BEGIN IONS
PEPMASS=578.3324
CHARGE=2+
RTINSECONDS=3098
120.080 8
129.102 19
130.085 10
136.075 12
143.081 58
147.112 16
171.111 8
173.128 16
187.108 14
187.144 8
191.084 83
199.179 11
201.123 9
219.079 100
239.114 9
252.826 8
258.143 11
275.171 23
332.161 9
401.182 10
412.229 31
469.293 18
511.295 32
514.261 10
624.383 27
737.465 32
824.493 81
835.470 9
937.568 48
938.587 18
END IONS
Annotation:
219.08  b2
191.08  a2
824.49  y7
937.57  y8
511.30  y4
737.47  y6
412.23  y3
624.38  y5
275.17  y2
129.10  y1-18
469.29  y8^2
173.13  int. LS-28
147.11  y1
258.14  y2-17
401.18  b4-18
130.09  y1-17
514.26  b5-18
201.12  int. LS
332.16  b3
Match: SMLSLIVHQK [0.99]
Modifications: none
Theoretical neutral mass: 1154.6482 Da
Error: +1.8 ppm
Explained intensity: 78%
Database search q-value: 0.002
Protein's organism: Caenorhabditis elegans

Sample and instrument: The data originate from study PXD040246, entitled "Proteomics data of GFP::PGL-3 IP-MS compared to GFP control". Sampled organism(s): Caenorhabditis elegans. Conditions of this sample: material: embryos; treatment: heat stress (26 °C); extract: GFP-Trap immunoprecipitation. Proteins were subjected to digestion with trypsin. Which instrument and fragmentation? Orbitrap Exploris 480 and HCD.